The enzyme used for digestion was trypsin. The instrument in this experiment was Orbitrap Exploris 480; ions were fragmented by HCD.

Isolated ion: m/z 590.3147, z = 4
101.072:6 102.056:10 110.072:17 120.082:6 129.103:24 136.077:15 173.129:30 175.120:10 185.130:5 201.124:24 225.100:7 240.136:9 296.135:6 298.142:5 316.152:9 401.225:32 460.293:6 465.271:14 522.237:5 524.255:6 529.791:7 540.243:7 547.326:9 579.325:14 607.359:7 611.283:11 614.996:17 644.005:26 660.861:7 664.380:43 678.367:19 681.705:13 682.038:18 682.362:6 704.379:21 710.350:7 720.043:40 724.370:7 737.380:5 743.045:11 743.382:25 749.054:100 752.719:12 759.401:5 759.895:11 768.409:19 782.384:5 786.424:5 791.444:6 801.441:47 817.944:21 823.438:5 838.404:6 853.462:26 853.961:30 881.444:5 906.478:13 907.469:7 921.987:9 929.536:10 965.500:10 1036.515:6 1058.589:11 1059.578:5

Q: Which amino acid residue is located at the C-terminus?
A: Arginine [R].

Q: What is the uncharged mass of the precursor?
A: 2357.230 Da = 4 × (m/z − 1.00728).

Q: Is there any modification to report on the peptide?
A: Nope.

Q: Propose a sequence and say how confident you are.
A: LSDISHAVQSYVEKHGFSVVR
How sure: high

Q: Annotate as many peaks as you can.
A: imm Q (101.072); imm E (102.056); imm H (110.072); imm F (120.082); imm Y (136.077); a2 (173.129); y1 (175.120); b2 (201.124); SH internal (225.100); SHA internal (296.135); b3-H2O (298.142); b3 (316.152); y7++ (401.225); y4 (460.293); y8++ (465.271); y9++ (529.791); y10++ (579.325); y5 (607.359); y16+++ (614.996); y17+++ (644.005); y11++ (660.861); y6 (664.380); y18+++ (681.705); y18+++ isotope (682.038); y12++ (704.379); y19+++ (720.043); b7 (724.370); y20+++ (749.054); y13-H2O++ (759.401); y13-NH3++ (759.895); y13++ (768.409); y7 (801.441); y14++ (817.944); b8 (823.438); y15++ (853.462); y15++ isotope (853.961); y16++ (921.987); y8 (929.536); y17++ (965.500); y9 (1058.589)